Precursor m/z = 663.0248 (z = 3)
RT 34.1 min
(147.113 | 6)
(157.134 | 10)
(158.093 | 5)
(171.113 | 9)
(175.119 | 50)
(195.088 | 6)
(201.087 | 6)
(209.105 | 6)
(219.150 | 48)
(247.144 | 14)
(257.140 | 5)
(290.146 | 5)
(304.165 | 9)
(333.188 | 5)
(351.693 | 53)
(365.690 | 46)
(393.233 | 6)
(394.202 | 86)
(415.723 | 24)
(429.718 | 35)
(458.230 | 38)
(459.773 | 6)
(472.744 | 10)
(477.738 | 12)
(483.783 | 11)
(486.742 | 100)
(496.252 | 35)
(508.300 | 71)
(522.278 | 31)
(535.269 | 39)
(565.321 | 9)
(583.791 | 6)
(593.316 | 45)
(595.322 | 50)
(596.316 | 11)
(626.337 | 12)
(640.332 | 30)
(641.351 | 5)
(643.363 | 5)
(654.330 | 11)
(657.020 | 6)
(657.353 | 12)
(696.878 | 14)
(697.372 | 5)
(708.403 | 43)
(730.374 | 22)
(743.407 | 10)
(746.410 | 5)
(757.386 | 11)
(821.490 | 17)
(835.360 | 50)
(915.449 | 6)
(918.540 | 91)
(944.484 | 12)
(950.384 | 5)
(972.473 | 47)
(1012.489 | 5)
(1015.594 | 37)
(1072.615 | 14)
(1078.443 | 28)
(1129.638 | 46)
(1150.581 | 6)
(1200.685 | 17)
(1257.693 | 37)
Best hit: RVHEAHGAGGPPLIVYTGR (prob. 0.99)
Modifications: none
Elemental formula: C88H139N29O24
Backbone bonds with an ion: 15 of 18
Protein match: histidine kinase (MXAN_0712, Q1DEE3)
Residues: 1750-1768
Species: Myxococcus xanthus
Labelled peaks:
(147.113 | 6) (?)
(157.134 | 10) (?)
(158.093 | 5) (y1-NH3)
(171.113 | 9) (?)
(175.119 | 50) (y1)
(195.088 | 6) (int(HG))
(201.087 | 6) (int(EA))
(209.105 | 6) (int(AH))
(219.150 | 48) (?)
(247.144 | 14) (?)
(257.140 | 5) (?)
(290.146 | 5) (?)
(304.165 | 9) (?)
(333.188 | 5) (y3)
(351.693 | 53) (?)
(365.690 | 46) (b6^2)
(393.233 | 6) (b3)
(394.202 | 86) (b7^2)
(415.723 | 24) (?)
(429.718 | 35) (b8^2)
(458.230 | 38) (b9^2)
(459.773 | 6) (y8^2)
(472.744 | 10) (?)
(477.738 | 12) (b10-H2O^2)
(483.783 | 11) (?)
(486.742 | 100) (b10^2)
(496.252 | 35) (y4)
(508.300 | 71) (y9^2)
(522.278 | 31) (b4)
(535.269 | 39) (b11^2)
(565.321 | 9) (y11^2)
(583.791 | 6) (b12^2)
(593.316 | 45) (b5)
(595.322 | 50) (y5)
(596.316 | 11) (?)
(626.337 | 12) (?)
(640.332 | 30) (b13^2)
(641.351 | 5) (?)
(643.363 | 5) (?)
(654.330 | 11) (?)
(657.020 | 6) (parent-H2O^3)
(657.353 | 12) (parent-NH3^3)
(696.878 | 14) (b14^2)
(697.372 | 5) (?)
(708.403 | 43) (y6)
(730.374 | 22) (b6)
(743.407 | 10) (?)
(746.410 | 5) (b15^2)
(757.386 | 11) (?)
(821.490 | 17) (y7)
(835.360 | 50) (?)
(915.449 | 6) (b9)
(918.540 | 91) (y8)
(944.484 | 12) (a10)
(950.384 | 5) (?)
(972.473 | 47) (b10)
(1012.489 | 5) (?)
(1015.594 | 37) (y9)
(1072.615 | 14) (y10)
(1078.443 | 28) (?)
(1129.638 | 46) (y11)
(1150.581 | 6) (?)
(1200.685 | 17) (?)
(1257.693 | 37) (y13)
Likely interfering peptide: FVGADPMTSEDR (2+), giving 247.144 [b2]; 290.146 [y2]; 304.165 [b3]; 835.360 [y7]; 950.384 [y8]; 1078.443 [y10]

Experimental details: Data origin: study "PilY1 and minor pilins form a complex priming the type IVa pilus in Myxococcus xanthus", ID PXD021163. Source organism: Myxococcus xanthus DK 1622. Sample details: strain: DK1622 derivative. The peptides come from proteins digested with trypsin. MS/MS acquired on Q Exactive.